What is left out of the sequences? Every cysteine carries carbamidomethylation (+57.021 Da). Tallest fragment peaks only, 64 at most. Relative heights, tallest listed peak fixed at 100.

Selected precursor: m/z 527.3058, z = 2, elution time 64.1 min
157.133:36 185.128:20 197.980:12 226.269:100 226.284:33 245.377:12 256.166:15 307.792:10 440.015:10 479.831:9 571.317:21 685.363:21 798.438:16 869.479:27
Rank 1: ALALNPDLAR, probability 0.90
Chemical formula: C46H80N14O14
Precursor error: -0.8 ppm
Intensity explained: 46%
Bond coverage: 4 of 9
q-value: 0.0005
Source protein: LrgB-like protein (CHLRE_09g394850v5, A0A2K3DD95)
Residues: 365-374
Observed mass: 1052.597 Da
Identified fragments:
157.133 36 a2+
185.128 20 b2+
197.980 12 ?
226.269 100 ?
226.284 33 ?
245.377 12 ?
256.166 15 b3+
307.792 10 ?
440.015 10 ?
479.831 9 ?
571.317 21 y5+
685.363 21 y6+
798.438 16 y7+
869.479 27 y8+

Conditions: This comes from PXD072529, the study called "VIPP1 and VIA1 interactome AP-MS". The study covers Synechocystis sp. PCC 6803 and Chlamydomonas reinhardtii. Sample conditions: extract: co-immunoprecipitation eluate, in-gel trypsin digest. Cleaved with trypsin. Ion dissociation was performed by HCD.